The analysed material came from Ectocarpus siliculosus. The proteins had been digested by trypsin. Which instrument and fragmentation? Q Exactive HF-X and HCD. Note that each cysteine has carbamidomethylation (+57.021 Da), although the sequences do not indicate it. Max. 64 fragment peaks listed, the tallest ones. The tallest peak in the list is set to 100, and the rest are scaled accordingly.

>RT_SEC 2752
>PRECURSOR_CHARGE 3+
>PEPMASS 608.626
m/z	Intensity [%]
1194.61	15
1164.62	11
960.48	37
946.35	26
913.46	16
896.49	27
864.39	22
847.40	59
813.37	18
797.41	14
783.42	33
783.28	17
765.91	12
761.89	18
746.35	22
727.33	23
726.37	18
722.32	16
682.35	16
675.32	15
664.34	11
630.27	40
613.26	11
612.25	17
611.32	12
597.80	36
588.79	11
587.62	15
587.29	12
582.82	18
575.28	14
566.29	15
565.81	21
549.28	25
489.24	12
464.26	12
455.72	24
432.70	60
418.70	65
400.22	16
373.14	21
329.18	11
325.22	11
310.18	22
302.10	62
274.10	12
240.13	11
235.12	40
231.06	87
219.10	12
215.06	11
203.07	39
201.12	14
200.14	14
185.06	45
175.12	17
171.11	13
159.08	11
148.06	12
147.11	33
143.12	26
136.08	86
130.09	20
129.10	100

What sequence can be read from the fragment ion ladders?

Precursor neutral mass is 1822.856 Da (m/z 608.626, charge state 3+).

y fragments, read from the C-terminus, starting with one water and one proton (19.018):
y1 147.11: +128.09 = K
y2 310.18: +163.07 = Y
y? 675.32: +365.14 = an unresolved gap
y? 746.35: +71.03 = A
y? 847.40: +101.05 = T
y? 960.48: +113.08 = L/I
y? 1194.61: +234.13 = a gap, perhaps H + P
Interval from the last y ion to the full peptide (MH+): 629.25 = an unresolved gap

With a proton (1.007) as the starting point, the b ladder from the N-terminus reads:
b2 231.06: +230.05 = possibly D + D
b3 302.10: +71.04 = A
b4 373.14: +71.04 = A
b6 630.27: +257.13 = a gap, perhaps A + W, or E + K, or R + T
b7 727.33: +97.06 = P
b8 864.39: +137.06 = H

That gives <gap 230.05>AA<gap 257.13>PHLTA<gap 365.14>YK; these steps do not settle the rest. Mass does not tell L from I, so L stands for either.

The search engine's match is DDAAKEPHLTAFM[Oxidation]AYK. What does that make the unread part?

Gap 230.05 -> DD (230.054)
Gap 257.13 -> KE (257.138)
Gap 365.14 -> FM[Oxidation]A (365.141)
Whole peptide: calculated 1822.856 Da, measured 1822.856.

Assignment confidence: 0.99
What each peak is: 129.10 [y1-18], 130.09 [y1-17], 136.08 [Imm-Y], 147.11 [y1], 200.14 [int AK], 203.07 [a2], 231.06 [b2], 235.12 [int PH], 274.10 [a3], 302.10 [b3], 310.18 [y2], 329.18 [int AKE], 373.14 [b4], 400.22 [int AAKE], 432.70 [b8^2+], 489.24 [b9^2+], 549.28 [y9^2+], 565.81 [y10-64^2+], 575.28 [b11^2+], 587.29 [precursor-64^3+], 587.62 [precursor-64^3+ isotope], 588.79 [y10-18^2+], 597.80 [y10^2+], 611.32 [y5-64], 630.27 [b6], 675.32 [y5], 682.35 [y6-64], 726.37 [y12^2+], 727.33 [b7], 746.35 [y6], 761.89 [y13^2+], 797.41 [y14^2+], 847.40 [y7], 864.39 [b8], 896.49 [y8-64], 960.48 [y8], 1194.61 [y10]